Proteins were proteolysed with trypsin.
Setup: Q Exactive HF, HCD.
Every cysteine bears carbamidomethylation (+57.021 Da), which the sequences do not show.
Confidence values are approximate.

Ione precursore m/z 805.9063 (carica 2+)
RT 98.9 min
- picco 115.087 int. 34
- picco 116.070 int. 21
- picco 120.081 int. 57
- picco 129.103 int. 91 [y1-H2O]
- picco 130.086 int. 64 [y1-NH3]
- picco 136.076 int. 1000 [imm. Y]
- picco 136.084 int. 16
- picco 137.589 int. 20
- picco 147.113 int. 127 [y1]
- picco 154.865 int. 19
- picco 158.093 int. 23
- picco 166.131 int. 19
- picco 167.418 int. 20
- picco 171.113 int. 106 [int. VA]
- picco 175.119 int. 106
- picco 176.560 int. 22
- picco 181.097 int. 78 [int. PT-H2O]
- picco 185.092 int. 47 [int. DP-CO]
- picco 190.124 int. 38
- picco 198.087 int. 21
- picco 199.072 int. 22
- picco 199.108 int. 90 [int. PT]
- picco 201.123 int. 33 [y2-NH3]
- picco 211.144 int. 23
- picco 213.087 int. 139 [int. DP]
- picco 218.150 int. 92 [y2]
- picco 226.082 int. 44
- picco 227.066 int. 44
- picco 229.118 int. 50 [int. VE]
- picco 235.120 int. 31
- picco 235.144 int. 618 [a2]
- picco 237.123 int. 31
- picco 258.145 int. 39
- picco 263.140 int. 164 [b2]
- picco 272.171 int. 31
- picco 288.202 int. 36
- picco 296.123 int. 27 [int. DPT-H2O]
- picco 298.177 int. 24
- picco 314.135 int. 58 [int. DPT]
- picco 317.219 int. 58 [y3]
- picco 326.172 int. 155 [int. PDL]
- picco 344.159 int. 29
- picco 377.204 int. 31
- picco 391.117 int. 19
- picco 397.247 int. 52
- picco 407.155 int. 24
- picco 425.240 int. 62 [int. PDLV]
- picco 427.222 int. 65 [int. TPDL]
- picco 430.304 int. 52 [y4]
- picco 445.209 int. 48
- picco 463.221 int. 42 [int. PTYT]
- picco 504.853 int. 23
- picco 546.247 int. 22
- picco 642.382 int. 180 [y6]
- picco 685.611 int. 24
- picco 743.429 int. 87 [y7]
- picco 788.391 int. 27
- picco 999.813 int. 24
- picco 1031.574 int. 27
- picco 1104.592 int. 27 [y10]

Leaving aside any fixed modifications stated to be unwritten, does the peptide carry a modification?
No modifications to list.

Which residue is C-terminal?
K, lysine.

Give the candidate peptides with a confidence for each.
YVEDPTYTPDLVAK
Reliability: 0.99

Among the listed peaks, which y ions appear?
y1, y2, y3, y4, y6, y7 and y10.

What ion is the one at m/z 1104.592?
The ion at m/z 1104.592 is y10, corresponding to the last 10 residues (PTYTPDLVAK), charge 1+.

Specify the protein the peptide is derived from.
AAA+ ATPase domain-containing protein (CHLRE_14g627576v5, A0A2K3CYE9), residues 2910 to 2923.